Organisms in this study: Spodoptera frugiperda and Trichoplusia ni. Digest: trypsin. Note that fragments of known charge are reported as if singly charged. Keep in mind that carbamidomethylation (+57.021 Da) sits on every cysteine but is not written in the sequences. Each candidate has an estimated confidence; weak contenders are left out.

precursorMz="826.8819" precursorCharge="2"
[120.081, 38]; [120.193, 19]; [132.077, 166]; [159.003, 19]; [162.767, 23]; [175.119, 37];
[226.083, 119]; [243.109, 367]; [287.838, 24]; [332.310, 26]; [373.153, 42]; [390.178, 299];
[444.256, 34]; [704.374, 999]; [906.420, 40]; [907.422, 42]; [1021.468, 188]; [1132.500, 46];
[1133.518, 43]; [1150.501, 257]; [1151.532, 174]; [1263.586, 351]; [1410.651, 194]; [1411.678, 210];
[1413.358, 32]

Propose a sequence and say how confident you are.
NQFIEDSDPYPTAR, confident

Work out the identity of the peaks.
704.374 y6; 243.109 b2; 1263.586 y11; 390.178 b3; 1150.501 y10; 1410.651 y12; 226.083 b2-17; 1132.500 y10-18; 373.153 b3-17; 120.081 immonium F; 175.119 y1; 444.256 y4

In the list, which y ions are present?
y1, y4, y6, y10, y11 and y12.